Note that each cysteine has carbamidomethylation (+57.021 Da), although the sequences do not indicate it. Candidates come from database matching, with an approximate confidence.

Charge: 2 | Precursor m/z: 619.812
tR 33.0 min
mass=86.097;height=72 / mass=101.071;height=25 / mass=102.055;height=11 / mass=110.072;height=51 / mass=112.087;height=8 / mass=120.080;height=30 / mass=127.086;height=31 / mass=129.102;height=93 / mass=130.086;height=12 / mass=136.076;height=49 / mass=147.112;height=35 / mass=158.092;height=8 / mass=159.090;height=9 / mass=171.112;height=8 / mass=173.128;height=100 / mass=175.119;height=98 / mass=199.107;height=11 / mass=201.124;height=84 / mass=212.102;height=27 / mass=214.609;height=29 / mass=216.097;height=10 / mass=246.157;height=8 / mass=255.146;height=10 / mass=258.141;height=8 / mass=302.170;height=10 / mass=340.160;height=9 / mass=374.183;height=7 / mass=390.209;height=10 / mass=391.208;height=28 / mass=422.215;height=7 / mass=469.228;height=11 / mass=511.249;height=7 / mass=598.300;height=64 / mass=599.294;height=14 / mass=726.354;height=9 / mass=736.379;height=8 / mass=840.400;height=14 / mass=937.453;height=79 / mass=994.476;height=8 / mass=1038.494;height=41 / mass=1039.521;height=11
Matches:
  TVTPNQPYYR (99%)
Calculated mass: 1237.6091 Da | Backbone bonds with an ion: 6 of 9 | Species: Dreissena polymorpha | Measured neutral mass: 1237.609 Da | Order not shown by the fragments: T1-V2, P7-Y9
Peak annotations: 101.071 = Imm-Q, 112.087 = Imm-R-NH3, 136.076 = Imm-Y, 158.092 = y1-NH3, 171.112 = int. TP-CO, 173.128 = a2, 175.119 = y1, 199.107 = int. TP, 201.124 = b2, 212.102 = int. PN, 302.170 = b3, 340.160 = int. PNQ, 469.228 = y7 2+, 511.249 = y8-NH3 2+, 598.300 = y4, 726.354 = y5, 840.400 = y6, 937.453 = y7, 1038.494 = y8

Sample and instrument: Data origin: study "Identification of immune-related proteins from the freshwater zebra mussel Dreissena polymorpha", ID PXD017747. Sample origin: Dreissena polymorpha. The peptides result from digestion with trypsin. The experiment used Q Exactive HF as its mass spectrometer.